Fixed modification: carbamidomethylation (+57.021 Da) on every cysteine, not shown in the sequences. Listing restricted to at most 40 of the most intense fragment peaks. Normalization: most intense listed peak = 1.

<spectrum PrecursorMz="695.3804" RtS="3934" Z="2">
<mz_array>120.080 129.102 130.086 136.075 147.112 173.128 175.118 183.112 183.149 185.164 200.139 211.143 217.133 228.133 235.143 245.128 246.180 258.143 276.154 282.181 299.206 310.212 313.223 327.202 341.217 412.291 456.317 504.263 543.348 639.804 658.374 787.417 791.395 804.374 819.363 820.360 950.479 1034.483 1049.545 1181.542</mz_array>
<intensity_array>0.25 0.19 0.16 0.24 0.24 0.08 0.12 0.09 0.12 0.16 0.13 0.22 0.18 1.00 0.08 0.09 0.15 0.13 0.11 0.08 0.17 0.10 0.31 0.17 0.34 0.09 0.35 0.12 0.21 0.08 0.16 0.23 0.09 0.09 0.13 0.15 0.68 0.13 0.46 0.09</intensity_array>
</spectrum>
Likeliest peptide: GGLIVYEDSPLVK
Confidence: confident
Also possible: none in contention
Modified residues: none
Elemental formula: C64H104N14O20
Intensity explained: 67%
Bonds covered: 9 of 12
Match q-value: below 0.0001
From protein: von Willebrand factor A domain-containing protein 8 (Vwa8, Q8CC88)
Protein positions: 823-835
Taxon: Mus musculus
Precursor neutral mass: 1388.746 Da
Residues whose order the peaks leave open: G1-L3, P10-L11
Identified fragments: 147.11 -> y(1) | 246.18 -> y(2) | 456.32 -> y(4) | 543.35 -> y(5) | 658.37 -> y(6) | 787.42 -> y(7) | 950.48 -> y(8) | 1049.55 -> y(9) | 228.13 -> b(3) | 341.22 -> b(4) | 129.10 -> y(1)-18 | 130.09 -> y(1)-17 | 200.14 -> a(3) | 313.22 -> a(4) | 183.15 -> int(PL-28) | 211.14 -> int(PL) | 310.21 -> int(PLV) | 136.08 -> imm Y

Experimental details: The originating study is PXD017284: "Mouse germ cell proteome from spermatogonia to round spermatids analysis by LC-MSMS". The material is from Mus musculus. Conditions of this sample: material: male germ cells; fraction: fraction 1. Proteins were subjected to digestion with trypsin. Instrument: Q Exactive HF (fragmentation by HCD).